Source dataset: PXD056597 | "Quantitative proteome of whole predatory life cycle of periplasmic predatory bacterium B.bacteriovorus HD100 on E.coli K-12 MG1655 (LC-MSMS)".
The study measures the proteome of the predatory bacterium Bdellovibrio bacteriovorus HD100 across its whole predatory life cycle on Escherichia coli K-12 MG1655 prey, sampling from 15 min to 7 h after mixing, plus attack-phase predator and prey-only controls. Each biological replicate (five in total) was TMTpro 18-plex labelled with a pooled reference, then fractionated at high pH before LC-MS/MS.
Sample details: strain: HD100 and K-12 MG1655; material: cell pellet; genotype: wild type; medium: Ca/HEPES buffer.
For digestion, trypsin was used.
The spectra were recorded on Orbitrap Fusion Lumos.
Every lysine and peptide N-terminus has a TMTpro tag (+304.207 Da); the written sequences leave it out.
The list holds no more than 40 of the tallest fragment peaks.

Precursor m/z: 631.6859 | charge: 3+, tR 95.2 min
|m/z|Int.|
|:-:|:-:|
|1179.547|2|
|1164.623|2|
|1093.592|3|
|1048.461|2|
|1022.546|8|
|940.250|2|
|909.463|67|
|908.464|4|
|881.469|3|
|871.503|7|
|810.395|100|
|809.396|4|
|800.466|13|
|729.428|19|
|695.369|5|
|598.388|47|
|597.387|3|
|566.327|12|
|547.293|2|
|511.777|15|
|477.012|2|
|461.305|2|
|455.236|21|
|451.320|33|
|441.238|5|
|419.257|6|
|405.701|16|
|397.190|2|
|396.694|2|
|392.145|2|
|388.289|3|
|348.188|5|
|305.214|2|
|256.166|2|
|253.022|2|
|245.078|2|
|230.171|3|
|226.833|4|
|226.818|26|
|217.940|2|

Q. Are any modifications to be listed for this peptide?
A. None.

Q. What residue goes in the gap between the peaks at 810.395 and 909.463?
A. The two peaks differ by 99.068; this matches valine (V), residue mass 99.068.

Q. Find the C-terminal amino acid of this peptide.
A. K, lysine.

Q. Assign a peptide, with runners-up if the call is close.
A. NFEDVLAAMFK
P(correct): 99%

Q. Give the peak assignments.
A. 245.078 is int(ED), 256.166 is int(LAA), 305.214 is cleaved tag, 392.145 is int(FED), 419.257 is b1, 451.320 is y1, 566.327 is b2, 598.388 is y2, 695.369 is b3, 729.428 is y3, 800.466 is y4, 810.395 is b4, 871.503 is y5, 881.469 is a5, 909.463 is b5, 1022.546 is b6, 1093.592 is b7, 1164.623 is b8

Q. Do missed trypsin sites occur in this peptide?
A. Zero.